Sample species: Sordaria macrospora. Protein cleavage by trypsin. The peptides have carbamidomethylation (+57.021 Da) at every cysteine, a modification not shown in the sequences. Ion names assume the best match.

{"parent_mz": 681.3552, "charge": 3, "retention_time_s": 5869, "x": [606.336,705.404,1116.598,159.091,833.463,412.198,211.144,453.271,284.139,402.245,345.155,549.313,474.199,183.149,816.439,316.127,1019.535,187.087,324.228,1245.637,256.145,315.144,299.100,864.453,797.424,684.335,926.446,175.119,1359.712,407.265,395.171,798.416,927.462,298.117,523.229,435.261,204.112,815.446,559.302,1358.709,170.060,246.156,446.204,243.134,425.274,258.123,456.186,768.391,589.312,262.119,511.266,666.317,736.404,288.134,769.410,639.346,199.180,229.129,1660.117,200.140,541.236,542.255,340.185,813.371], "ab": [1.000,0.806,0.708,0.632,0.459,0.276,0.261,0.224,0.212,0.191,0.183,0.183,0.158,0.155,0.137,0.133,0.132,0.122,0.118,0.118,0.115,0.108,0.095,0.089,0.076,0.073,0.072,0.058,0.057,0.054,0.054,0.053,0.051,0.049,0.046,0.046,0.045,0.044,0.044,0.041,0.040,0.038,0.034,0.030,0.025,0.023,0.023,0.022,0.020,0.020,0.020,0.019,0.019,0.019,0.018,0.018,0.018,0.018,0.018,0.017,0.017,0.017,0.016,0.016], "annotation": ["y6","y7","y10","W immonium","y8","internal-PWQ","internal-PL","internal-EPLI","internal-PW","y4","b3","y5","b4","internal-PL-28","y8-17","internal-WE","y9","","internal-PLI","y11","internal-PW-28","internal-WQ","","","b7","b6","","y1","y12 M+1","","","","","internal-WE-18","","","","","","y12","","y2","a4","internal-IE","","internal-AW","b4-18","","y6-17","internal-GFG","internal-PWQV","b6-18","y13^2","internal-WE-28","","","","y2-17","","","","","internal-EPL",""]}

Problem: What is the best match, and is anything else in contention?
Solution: SAWEPLIEPWQVGFGVAR - confident

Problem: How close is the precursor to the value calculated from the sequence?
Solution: The calculated value is m/z 681.3547, and the resulting error is +0.8 ppm.